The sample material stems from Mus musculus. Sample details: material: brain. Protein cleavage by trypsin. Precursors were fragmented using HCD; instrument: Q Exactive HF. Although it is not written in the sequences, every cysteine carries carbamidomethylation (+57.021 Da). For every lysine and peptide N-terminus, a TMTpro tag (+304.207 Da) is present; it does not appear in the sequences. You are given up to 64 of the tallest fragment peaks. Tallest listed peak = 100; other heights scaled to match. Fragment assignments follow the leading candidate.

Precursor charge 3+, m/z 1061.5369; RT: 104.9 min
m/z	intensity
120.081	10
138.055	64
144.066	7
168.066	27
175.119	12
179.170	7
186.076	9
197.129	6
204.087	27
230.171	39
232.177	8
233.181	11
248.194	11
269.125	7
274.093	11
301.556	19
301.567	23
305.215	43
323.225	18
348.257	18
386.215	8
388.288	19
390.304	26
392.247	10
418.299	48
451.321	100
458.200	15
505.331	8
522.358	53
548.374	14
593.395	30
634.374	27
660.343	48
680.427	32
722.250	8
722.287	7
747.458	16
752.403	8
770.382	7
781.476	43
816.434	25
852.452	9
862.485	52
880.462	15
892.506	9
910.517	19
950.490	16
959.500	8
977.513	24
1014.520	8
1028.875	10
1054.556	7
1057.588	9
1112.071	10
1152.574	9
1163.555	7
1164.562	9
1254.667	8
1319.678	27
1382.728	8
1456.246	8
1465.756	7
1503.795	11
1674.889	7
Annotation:
y1: 451.321
y2: 522.358
y3: 593.395
y4: 680.427
y5: 781.476
y6: 910.517
y7: 1057.588
b1: 418.299
b2: 505.331
b3: 634.374
b4: 747.458
b5: 862.485
b6: 977.513
b9: 1319.678
b9(2+): 660.343
b11: 1503.795
b11(2+): 752.403
b12(2+): 816.434
b14(2+): 880.462
y6-18: 892.506
y9-98: 1254.667
y11-98: 1382.728
y18-98(2+): 1054.556
y19-98(2+): 1112.071
b6-18: 959.500
b16-98(2+): 950.490
b17-98(2+): 1014.520
b19-98(2+): 1152.574
a1: 390.304
parent-98(3+): 1028.875
internal DDRA: 458.200
imm F: 120.081
cleaved tag: 305.215
Candidate sequences:
- LSELDDRADALQAGAS(+79.97)QFETSAAK: 99%
Modified residues: phosphorylation on S16; Monoisotopic mass: 3181.5789 Da; Error: +3.1 ppm; Bonds covered: 17 of 23; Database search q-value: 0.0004; Order not fixed by the main ion series: R7-D9, A10-L11, A13-G14, A15-Q17